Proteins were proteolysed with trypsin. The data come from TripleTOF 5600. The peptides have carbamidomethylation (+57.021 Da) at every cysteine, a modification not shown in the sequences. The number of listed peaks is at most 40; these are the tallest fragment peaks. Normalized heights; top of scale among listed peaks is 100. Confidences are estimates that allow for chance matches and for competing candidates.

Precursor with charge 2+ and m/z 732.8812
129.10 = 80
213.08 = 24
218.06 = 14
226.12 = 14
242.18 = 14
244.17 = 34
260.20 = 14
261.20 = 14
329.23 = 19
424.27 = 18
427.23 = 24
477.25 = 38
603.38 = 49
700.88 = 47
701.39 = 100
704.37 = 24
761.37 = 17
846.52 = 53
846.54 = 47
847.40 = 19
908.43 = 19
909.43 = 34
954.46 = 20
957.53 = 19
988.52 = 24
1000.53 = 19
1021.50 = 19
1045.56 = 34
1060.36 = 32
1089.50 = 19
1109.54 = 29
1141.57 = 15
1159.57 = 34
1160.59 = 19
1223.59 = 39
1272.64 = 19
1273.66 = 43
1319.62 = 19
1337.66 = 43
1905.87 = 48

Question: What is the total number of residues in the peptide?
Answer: Length: 13 residues.

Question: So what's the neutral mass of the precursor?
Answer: First m/z − 1.00728, then × 2: 1463.748 Da.

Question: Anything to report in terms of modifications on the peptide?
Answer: Yes. Modification list: oxidation on M6.

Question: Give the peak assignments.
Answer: 260.20 -> y2, 477.25 -> y4, 908.43 -> y8, 1021.50 -> y9, 1223.59 -> y11, 242.18 -> b2, 704.37 -> b6, 988.52 -> b9, 129.10 -> y1-H2O, 1319.62 -> y12-NH3, 1141.57 -> b11-CH4SO, 700.88 -> p-CH4SO^2

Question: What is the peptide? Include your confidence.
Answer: KIDSLM[Oxidation]NAVGCLK (confidence 99%)

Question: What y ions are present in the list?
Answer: y2, y4, y8, y9 and y11.